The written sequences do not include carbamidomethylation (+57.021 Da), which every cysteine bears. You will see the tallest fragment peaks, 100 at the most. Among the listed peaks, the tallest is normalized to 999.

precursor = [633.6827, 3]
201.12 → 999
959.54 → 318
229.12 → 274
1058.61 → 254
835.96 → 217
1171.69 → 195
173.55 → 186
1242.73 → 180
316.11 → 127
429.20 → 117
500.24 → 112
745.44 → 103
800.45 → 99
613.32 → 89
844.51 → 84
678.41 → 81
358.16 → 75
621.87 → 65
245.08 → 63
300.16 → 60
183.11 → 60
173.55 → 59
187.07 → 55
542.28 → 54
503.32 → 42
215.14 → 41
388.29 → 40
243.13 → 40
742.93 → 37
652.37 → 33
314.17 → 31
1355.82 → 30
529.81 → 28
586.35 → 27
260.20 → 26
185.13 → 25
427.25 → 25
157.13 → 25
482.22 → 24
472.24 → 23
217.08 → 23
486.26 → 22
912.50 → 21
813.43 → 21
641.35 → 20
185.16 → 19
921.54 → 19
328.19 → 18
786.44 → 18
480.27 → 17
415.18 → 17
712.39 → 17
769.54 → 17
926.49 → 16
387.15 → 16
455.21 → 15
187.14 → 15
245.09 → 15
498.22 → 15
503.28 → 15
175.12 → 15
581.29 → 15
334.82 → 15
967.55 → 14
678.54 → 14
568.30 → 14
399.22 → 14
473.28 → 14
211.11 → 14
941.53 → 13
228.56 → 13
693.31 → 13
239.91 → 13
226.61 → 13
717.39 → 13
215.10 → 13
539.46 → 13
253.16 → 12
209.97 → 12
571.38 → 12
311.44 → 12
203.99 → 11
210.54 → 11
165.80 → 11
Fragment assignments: 260.20 y2 +LK; 388.29 y3 +K; 503.32 y4 +D; 745.44 y6 +LE; 844.51 y7 +V; 959.54 y8 +D; 480.27 y8^2; 1058.61 y9 +V; 529.81 y9^2; 1171.69 y10 +L; 586.35 y10^2; 1242.73 y11 +A; 621.87 y11^2; 1355.82 y12 +L; 678.41 y12^2; 742.93 y13^2 +E; 800.45 y14^2 +D; 835.96 y15^2 +A; 229.12 b2 +S[Formyl]L; 300.16 b3 +A; 415.18 b4 +D; 941.53 y8-18; 211.11 b2-18; 201.12 a2; 157.13 int LA-28; 185.13 int LA; 187.07 int AD; 215.10 int VD; 215.14 int EL-28; 217.08 int DE-28; 243.13 int EL; 245.08 int DE; 314.17 int ELA; 316.11 int ADE; 328.19 int LVD; 358.16 int DEL; 399.22 int ALVD; 427.25 int ELAL; 429.20 int LADE; 486.26 int LEDK
Putative peptide: S[Formyl]LADELALVDVLEDKLK - 0.70; or [Formyl]-SLADELALVDVLEDKLK - 0.15
The peaks do not settle the modification site.
Protein: L-lactate dehydrogenase B chain (Ldhb, P16125); Species: Mus musculus; Neutral mass: 1898.026 Da

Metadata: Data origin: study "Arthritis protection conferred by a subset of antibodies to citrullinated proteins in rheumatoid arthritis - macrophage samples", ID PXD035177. The sample was taken from Mus musculus. The sample: material: macrophage protein extract; treatment: LPS stimulation overnight; dose: 500 ng/ml LPS; extract: immunoprecipitation with biotinylated monoclonal antibody. Proteolysis was carried out with trypsin. MS/MS on Orbitrap Fusion Lumos, fragmentation by HCD.